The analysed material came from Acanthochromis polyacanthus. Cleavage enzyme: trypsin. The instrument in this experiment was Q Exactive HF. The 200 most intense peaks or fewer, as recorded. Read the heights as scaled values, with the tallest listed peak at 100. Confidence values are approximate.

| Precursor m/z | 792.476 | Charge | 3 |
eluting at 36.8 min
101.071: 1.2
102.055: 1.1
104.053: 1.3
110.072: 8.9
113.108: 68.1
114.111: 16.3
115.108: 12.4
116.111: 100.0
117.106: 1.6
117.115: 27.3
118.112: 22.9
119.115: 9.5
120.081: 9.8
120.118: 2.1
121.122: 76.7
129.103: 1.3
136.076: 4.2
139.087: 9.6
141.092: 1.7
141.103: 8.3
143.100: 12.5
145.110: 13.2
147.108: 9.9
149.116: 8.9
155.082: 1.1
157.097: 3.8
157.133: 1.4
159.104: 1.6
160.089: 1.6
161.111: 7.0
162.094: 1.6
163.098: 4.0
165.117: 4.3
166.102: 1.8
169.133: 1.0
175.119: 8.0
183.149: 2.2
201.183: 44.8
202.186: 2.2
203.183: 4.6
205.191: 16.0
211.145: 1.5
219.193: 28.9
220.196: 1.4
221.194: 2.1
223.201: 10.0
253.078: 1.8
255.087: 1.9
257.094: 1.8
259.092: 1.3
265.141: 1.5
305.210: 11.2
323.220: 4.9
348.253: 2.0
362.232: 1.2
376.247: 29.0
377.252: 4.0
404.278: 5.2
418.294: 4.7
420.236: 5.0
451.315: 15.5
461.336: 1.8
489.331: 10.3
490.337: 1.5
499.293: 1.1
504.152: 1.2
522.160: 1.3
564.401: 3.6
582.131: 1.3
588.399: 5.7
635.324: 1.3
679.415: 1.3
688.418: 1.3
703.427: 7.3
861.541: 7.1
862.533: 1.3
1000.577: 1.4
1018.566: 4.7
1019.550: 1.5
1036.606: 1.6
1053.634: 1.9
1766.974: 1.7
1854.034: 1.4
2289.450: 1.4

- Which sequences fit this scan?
  (itraq8)-AIVDTVDNLLRPEALK(itraq8)
P(correct): 99%
Next best: n/a

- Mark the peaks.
  imm E = 102.055, reporter = 113.108, reporter = 114.111, reporter = 115.108, reporter = 116.111, reporter = 117.106, reporter = 117.115, reporter = 118.112, reporter = 119.115, reporter = 120.118, reporter = 121.122, tag ion = 305.210, a1 = 348.253, b1 = 376.247, b1 M+1 = 377.252, y1 = 451.315, a2 = 461.336, b2 = 489.331, b2 M+1 = 490.337, y2 = 564.401, b3 = 588.399, y9^2 = 679.415, b4 = 703.427, y5 = 861.541, y15^2 = 1000.577, b7 = 1018.566

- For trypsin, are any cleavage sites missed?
  Missed cleavages: none.

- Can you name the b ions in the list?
  b1, b2, b3, b4 and b7.

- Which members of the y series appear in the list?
  y1, y2, y5, y9 and y15.